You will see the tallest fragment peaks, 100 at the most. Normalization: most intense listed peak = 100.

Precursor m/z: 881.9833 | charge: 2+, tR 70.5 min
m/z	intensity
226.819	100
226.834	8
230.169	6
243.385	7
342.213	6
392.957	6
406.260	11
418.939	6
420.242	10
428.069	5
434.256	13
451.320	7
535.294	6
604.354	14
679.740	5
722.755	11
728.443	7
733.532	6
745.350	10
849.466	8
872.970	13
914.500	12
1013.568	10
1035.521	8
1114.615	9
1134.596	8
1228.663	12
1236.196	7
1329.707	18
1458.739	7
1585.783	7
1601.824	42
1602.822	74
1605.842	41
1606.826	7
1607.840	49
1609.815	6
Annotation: y7 (728.443), y9 (914.500), y10 (1013.568), y11 (1114.615), y12 (1228.663), y13 (1329.707), b1 (434.256), b2 (535.294), b5 (849.466), b7 (1035.521), b8 (1134.596), y3-NH3 (342.213), y8-H2O++ (420.242), a1 (406.260), prec-H2O++ (872.970)
First choice: (tmtpro)-ETNTVGEVAQALAR 0.99
Modifications: a TMTpro tag on the N-terminus; Calculated monoisotopic mass: 1761.9546 Da; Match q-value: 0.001; Protein: CDP-D-glucose-4,6-dehydratase (rfbG, Q6MMG6); Residues: 264-277

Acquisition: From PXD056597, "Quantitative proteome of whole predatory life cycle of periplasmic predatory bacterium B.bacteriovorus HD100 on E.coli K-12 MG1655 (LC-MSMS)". The sample was obtained from Bdellovibrio bacteriovorus HD100. Conditions of this sample: strain: HD100 and K-12 MG1655; material: cell pellet; genotype: wild type; medium: Ca/HEPES buffer. The peptides result from digestion with trypsin. Which instrument? Orbitrap Fusion Lumos.